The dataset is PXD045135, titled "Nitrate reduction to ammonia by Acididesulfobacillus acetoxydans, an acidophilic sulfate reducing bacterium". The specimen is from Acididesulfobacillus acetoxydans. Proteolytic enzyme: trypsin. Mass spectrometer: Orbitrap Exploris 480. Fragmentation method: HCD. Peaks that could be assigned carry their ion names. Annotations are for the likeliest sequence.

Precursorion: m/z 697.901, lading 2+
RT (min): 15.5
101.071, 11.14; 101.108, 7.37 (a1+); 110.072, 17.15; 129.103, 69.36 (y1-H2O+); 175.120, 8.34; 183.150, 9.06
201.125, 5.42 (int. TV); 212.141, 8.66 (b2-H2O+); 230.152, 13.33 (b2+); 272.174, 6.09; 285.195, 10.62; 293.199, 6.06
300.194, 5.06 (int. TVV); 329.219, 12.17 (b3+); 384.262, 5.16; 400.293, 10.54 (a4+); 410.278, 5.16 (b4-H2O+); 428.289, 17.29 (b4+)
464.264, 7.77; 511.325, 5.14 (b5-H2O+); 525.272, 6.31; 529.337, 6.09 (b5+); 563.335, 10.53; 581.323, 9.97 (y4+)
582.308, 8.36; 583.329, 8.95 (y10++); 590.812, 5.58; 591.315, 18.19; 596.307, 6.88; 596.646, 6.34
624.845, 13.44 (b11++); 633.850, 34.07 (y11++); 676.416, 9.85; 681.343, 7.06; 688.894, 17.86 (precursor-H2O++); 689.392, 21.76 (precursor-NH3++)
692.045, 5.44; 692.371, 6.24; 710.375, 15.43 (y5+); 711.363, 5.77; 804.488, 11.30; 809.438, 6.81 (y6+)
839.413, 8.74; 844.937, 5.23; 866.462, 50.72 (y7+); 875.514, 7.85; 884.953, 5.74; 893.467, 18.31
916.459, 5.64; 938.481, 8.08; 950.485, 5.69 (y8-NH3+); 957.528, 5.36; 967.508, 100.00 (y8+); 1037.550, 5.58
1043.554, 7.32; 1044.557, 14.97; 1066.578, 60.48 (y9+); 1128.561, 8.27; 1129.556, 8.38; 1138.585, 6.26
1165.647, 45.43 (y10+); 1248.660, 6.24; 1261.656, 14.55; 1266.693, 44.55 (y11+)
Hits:
1. KTVVTGVEMFRK [0.99]
Modifications: none; Share of listed intensity explained: 65%; Cleavages seen: 9 of 11; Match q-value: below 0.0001; Protein: Elongation factor Tu (tuf, A0A8S0W6T7); Taxon: Acididesulfobacillus acetoxydans
Likely interfering peptide: GGVHLVLQAQPGANGKPITKDDMDKAK, 4+, precursor 697.88. Ions: 464.264 = b5+, 563.335 = b6+, 676.416 = b7+, 875.514 = b9+, 1261.656 = y11+